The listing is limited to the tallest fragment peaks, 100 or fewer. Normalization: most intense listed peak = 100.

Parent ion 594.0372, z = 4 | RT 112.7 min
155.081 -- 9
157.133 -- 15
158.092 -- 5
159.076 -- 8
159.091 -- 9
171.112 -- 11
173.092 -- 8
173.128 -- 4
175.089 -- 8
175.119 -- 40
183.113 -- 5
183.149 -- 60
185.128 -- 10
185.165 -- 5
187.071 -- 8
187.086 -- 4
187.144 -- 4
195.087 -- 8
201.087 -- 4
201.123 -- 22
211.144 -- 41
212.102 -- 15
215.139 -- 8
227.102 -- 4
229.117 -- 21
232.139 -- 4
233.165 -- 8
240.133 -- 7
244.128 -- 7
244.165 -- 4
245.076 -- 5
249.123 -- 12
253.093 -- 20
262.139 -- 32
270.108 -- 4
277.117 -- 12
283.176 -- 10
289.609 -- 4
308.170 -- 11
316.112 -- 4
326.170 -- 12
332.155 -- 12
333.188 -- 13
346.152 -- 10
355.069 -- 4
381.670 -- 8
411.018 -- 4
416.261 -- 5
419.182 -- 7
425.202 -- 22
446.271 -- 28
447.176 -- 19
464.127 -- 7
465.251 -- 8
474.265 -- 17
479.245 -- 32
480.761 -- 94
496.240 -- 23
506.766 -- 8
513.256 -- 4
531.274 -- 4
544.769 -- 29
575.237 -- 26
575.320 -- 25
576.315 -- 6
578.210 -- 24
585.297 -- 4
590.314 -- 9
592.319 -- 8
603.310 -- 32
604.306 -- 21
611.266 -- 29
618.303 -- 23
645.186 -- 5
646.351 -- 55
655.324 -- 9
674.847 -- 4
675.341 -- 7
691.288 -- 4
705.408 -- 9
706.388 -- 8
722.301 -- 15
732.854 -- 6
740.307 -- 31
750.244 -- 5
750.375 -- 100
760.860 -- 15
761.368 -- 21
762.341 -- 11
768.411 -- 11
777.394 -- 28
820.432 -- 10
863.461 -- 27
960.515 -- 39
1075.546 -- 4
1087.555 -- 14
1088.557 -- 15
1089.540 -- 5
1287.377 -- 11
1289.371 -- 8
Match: IGHGQVIDHMFLDGLEDAYDK
Match confidence: 99%
Monoisotopic mass: 2372.1107 Da; Precursor error: +3.8 ppm; Taxon: Ruegeria pomeroyi; Neutral mass: 2372.120 Da; Order not shown by the fragments: I1-G2, G4-V6, D13-G14, D20-K21
Ion assignments: {"b2": 171.112, "y2-H2O": 244.128, "y2": 262.139, "b3": 308.170, "internal EDA": 316.112, "y3": 425.202, "b9^2+": 479.245, "y4": 496.240, "b10^2+": 544.769, "b6": 592.319, "y5": 611.266, "b11^2+": 618.303, "b12^2+": 674.847, "b7": 705.408, "y6-H2O": 722.301, "y6": 740.307, "b14^2+": 760.860, "b14^2+ iso1": 761.368, "b8": 820.432}
Another precursor seems to contribute: LDPLFEALDR, 2+, precursor 594.82. Ions: y1 175.119, b2 229.117, b3 326.170, y4 474.265, y5 603.310, y6 750.375, y7 863.461, y8 960.515, y9 1075.546

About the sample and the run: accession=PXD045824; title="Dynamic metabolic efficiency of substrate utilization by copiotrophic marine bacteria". The study covers Alteromonas macleodii and Ruegeria pomeroyi DSS-3. The digest was prepared with trypsin. Recorded on Orbitrap Fusion.